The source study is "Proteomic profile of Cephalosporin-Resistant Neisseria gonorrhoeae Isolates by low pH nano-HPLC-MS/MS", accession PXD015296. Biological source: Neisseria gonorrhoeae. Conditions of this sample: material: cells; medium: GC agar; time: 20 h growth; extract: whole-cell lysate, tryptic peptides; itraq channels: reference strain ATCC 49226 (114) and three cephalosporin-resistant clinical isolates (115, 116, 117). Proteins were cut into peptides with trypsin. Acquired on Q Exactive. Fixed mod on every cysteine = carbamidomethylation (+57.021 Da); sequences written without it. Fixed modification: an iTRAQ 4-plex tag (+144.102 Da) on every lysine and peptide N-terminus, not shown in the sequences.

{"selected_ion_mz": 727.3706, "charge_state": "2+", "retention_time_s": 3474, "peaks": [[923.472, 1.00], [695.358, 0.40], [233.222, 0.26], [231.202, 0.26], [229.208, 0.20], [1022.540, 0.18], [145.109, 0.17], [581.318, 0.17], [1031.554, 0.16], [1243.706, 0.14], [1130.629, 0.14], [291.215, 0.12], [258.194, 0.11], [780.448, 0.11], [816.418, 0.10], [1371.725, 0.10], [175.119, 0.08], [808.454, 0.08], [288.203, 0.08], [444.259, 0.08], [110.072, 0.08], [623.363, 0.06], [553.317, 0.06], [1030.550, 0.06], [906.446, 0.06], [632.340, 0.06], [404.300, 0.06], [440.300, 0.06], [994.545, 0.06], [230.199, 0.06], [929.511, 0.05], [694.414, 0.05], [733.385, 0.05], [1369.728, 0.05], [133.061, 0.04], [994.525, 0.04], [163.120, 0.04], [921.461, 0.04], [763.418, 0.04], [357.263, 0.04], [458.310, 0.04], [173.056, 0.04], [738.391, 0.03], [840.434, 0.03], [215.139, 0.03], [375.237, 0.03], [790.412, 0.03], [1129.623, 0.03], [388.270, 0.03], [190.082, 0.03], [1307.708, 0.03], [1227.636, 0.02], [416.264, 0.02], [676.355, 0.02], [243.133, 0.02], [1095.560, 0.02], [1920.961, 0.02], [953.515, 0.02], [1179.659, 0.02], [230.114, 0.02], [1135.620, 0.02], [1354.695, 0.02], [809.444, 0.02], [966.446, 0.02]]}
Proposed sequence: LGEHNIDVLEGN - 0.99
Formula: C59[13C]3H100N17[15N]O22
Monoisotopic mass: 1452.7331 Da
Share of listed intensity explained: 46%
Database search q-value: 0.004
Protein match: Trypsin (P00761)
Position in protein: 58-69
Precursor neutral mass: 1452.727 Da
Ions assigned:
- b7, 923.472
- b5, 695.358
- b8, 1022.540
- cleaved tag, 145.109
- b4, 581.318
- b1, 258.194
- b3, 444.259
- Imm-H, 110.072
- b7-NH3, 906.446
- a8, 994.545
- a1, 230.199
- y1, 133.061
- y2-NH3, 173.056
- LE-CO internal, 215.139
- y2, 190.082
- a3, 416.264
- LE internal, 243.133
- b9, 1135.620